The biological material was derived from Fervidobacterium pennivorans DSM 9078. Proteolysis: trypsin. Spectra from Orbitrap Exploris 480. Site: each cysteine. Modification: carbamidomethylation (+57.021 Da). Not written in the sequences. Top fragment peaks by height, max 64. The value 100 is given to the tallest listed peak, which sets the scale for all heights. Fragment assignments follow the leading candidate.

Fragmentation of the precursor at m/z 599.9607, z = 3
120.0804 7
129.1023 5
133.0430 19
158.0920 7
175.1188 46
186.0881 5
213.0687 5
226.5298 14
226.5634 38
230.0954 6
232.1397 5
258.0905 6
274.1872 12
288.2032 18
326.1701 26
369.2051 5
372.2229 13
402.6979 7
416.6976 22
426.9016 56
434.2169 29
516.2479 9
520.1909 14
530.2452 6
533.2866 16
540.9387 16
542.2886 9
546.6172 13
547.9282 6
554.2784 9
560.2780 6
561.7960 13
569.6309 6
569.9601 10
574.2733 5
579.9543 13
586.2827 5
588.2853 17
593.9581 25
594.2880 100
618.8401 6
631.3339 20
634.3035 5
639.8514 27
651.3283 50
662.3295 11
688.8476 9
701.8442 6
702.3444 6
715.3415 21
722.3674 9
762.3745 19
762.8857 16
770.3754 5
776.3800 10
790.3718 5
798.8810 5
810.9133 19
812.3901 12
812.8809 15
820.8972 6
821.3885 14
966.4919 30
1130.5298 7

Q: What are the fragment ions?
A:
120.0804,imm F
133.0430,a(1)
158.0920,y(1)-NH3
175.1188,y(1)
186.0881,internal-GQ
230.0954,a(2)
232.1397,y(2)
258.0905,b(2)
326.1701,y(6)^2
369.2051,y(3)
416.6976,b(6)^2
520.1909,b(4)
530.2452,b(8)-NH3^2
546.6172,y(14)^3
554.2784,y(5)
561.7960,y(10)^2
574.2733,b(9)^2
593.9581,prec-H2O^3
594.2880,prec-NH3^3
631.3339,y(11)-NH3^2
634.3035,y(6)-NH3
639.8514,y(11)^2
651.3283,y(6)
688.8476,y(12)-NH3^2
715.3415,b(12)^2
722.3674,y(7)
762.3745,y(13)-NH3^2
810.9133,y(14)-NH3^2
812.3901,b(14)^2
966.4919,y(9)
1130.5298,b(9)-NH3

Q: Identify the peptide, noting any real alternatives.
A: CPFDRRPFAPGQHGR 0.99